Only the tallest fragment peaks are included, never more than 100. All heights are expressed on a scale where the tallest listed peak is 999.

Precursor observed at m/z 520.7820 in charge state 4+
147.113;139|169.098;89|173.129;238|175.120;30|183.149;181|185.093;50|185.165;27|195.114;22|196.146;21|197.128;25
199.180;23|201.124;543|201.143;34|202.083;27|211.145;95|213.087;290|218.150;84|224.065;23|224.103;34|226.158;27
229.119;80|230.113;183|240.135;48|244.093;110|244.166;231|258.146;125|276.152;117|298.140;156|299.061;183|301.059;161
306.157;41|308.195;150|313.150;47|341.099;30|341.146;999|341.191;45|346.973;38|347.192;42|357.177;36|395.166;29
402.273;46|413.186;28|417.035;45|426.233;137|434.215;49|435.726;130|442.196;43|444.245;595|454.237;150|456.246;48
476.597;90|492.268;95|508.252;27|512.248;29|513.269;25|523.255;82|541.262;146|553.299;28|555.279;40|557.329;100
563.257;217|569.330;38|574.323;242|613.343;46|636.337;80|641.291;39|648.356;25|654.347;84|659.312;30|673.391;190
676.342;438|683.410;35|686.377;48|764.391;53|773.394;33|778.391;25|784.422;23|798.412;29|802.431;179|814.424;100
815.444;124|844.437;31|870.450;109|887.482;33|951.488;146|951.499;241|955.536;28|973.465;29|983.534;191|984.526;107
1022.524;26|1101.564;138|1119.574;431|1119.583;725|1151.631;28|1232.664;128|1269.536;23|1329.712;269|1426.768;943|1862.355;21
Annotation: 147.113 -> y1 | 173.129 -> a2 | 201.124 -> b2 | 258.146 -> y2-H2O | 276.152 -> y2 | 298.140 -> internal PAE | 306.157 -> internal PAH | 308.195 -> internal LPP | 341.146 -> internal PDQ | 347.192 -> y3 | 357.177 -> internal DQL | 395.166 -> internal HQE | 426.233 -> y4-H2O | 434.215 -> internal PAHQ | 442.196 -> internal TPDQ | 444.245 -> y4 | 508.252 -> internal HQEL | 513.269 -> a5 | 523.255 -> b5-H2O | 541.262 -> b5 | 557.329 -> y5 | 563.257 -> internal PAHQE | 613.343 -> internal PPLPAH | 636.337 -> b6-H2O | 654.347 -> b6 | 676.342 -> internal PAHQEL | 686.377 -> y6 | 814.424 -> y7 | 951.488 -> y8 | 1022.524 -> y9 | 1101.564 -> y10-H2O | 1119.583 -> y10 | 1232.664 -> y11 | 1329.712 -> y12 | 1426.768 -> y13
Peptide: VTPDQLPPLPAHQELPAEK
Certainty: almost certain, 99%
PTMs: none | Formula: C94H150N24O29 | Theoretical neutral mass: 2079.1001 Da | Explained intensity: 58% | Cleavages seen: 15 of 18 | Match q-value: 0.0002

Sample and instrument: The sample derives from Verticillium dahliae JR2. Recorded for this sample: strain: JR2; material: mycelium; medium: potato dextrose medium; time: 72 h growth; extract: GFP-Trap affinity pull-down. The digesting enzyme was trypsin. Note that the instrument was Q Exactive HF. Peaks come from MaxQuant's processed lists, in which most multiply charged fragments are given as 1+.